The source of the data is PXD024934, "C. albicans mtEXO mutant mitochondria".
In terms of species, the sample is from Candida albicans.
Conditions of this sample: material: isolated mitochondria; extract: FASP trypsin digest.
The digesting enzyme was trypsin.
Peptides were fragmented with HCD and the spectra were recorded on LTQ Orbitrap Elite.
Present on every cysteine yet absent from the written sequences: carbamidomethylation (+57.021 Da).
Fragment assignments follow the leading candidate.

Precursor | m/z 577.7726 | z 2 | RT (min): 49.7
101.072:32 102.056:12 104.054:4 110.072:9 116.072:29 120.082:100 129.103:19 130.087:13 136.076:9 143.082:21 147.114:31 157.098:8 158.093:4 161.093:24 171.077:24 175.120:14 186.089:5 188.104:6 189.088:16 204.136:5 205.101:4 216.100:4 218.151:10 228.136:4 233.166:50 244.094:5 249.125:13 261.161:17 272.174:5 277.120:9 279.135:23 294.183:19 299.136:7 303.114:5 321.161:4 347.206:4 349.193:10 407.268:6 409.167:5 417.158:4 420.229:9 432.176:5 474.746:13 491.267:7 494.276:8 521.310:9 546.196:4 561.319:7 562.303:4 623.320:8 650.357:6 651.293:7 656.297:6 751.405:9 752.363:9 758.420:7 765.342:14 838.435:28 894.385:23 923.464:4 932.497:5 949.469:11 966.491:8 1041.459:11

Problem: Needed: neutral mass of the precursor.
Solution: With 1.00728 as the proton mass, (m/z − 1.00728) × 2 = 1153.531 Da.

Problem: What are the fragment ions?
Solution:
147.114	y1 +K
218.151	y2 +A
349.193	y3 +M
420.229	y4 +A
491.267	y5 +A
651.293	y6 +C
765.342	y7 +N
894.385	y8 +E
1041.459	y9 +F
261.161	b2 +IF
129.103	y1-H2O
130.087	y1-NH3
233.166	a2
303.114	internal-CAA
417.158	internal-NCAA
102.056	immonium E
104.054	immonium M
120.082	immonium F

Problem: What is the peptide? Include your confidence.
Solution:
1) IFENCAAMAK - very strong
Another precursor seems to contribute: STQSTENLFK, 2+, precursor 577.79. Ions: b2 189.088, y2 294.183, y3 407.268, y4 521.310, y5 650.357, y6 751.405, y7 838.435, y8 966.491